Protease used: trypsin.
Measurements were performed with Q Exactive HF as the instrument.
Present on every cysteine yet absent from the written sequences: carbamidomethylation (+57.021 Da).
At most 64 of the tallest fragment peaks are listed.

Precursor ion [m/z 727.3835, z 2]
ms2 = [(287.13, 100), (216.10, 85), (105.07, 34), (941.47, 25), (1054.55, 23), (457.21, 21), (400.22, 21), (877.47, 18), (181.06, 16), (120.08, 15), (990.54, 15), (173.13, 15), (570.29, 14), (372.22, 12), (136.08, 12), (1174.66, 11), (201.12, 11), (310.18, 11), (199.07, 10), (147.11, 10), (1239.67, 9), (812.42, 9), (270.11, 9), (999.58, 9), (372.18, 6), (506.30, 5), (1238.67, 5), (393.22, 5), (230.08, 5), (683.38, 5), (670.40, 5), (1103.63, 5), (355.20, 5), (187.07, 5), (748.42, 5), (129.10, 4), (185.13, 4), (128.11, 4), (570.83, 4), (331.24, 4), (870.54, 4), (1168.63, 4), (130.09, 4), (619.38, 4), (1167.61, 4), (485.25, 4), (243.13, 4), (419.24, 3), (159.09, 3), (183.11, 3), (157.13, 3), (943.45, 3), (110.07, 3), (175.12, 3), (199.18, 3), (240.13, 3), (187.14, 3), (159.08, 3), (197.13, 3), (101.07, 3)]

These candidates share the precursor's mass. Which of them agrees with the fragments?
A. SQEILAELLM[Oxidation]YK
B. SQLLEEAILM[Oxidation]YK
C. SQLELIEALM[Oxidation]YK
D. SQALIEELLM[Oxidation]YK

Candidate D. Matches among the b and y ions: 8 for A, 7 for B, 6 for C and 12 for D.

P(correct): 99%
Interpreted peaks:
101.07 → imm. Q
129.10 → y1-H2O
130.09 → y1-NH3
136.08 → imm. Y
147.11 → y1
157.13 → AL-CO internal
185.13 → AL internal
199.07 → b2-NH3
216.10 → b2
243.13 → IE internal
270.11 → b3-NH3
287.13 → b3
310.18 → y2
372.22 → a4
393.22 → y3-CH4SO
400.22 → b4
457.21 → y3
506.30 → y4-CH4SO
570.29 → y4
619.38 → y5-CH4SO
683.38 → y5
748.42 → y6-CH4SO
812.42 → y6
877.47 → y7-CH4SO
941.47 → y7
990.54 → y8-CH4SO
1054.55 → y8
1103.63 → y9-CH4SO
1238.67 → y10